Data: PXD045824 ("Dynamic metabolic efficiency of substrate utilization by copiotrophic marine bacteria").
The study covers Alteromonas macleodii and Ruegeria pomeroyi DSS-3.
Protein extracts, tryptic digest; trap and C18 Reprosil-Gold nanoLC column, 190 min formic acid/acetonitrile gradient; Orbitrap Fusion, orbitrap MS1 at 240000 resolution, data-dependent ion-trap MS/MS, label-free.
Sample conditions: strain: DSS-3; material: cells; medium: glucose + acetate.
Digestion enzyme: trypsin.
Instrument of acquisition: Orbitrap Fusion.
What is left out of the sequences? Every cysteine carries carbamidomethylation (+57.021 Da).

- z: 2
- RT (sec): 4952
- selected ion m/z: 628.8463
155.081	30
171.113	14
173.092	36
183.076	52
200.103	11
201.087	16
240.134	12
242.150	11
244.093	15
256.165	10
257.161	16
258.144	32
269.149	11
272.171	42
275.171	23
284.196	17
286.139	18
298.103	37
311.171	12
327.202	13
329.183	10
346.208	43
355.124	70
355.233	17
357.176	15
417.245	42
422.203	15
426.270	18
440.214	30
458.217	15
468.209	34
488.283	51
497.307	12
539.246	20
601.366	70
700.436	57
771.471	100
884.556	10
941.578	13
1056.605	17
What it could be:
  EADGLAVLAAAQK (confident, 99%)
Mods: none | Chemical formula: C54H93N15O19 | Precursor error: +0.7 ppm | Protein's organism: Ruegeria pomeroyi | Observed mass: 1255.678 Da | Order not shown by the fragments: E1-A2, Q12-K13
Annotated peaks: {"171.11": "int. GL", "173.09": "a2", "183.08": "b2-H2O", "200.10": "int. AQ", "201.09": "b2", "242.15": "int. GLA", "244.09": "int. ADG", "256.17": "int. LAA", "257.16": "y2-H2O", "258.14": "y2-NH3", "275.17": "y2", "284.20": "int. LAV", "286.14": "int. DGL", "298.10": "b3-H2O", "327.20": "int. LAAA", "329.18": "y3-NH3", "346.21": "y3", "355.12": "b4-H2O", "355.23": "int. AVLA", "357.18": "int. ADGL", "417.25": "y4", "468.21": "b5-H2O", "488.28": "y5", "539.25": "b6-H2O", "601.37": "y6", "700.44": "y7", "771.47": "y8", "884.56": "y9", "941.58": "y10", "1056.61": "y11"}